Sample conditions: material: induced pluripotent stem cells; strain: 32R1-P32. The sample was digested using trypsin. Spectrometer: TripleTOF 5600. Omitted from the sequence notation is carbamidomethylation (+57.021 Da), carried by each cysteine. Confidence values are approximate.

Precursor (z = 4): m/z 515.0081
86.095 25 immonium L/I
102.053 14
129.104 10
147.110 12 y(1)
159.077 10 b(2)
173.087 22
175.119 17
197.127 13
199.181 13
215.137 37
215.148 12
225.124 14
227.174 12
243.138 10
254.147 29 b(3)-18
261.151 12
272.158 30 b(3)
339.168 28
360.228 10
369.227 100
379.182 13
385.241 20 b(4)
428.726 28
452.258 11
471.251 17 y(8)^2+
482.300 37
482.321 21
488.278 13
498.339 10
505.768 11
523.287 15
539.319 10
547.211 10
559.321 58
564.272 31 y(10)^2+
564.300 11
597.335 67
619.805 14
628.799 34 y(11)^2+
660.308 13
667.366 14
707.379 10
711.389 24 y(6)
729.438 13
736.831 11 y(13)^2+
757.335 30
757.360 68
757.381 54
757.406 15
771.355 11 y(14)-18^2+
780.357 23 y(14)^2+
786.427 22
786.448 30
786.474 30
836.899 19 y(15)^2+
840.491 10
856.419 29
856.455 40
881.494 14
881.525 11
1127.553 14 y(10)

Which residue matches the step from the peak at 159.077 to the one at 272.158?
The distance between the peaks is 113.081, which fits the residue mass of leucine or isoleucine (L/I), 113.084.

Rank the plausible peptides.
1) GTILISSEEGETEANNHKK (prob. 0.99)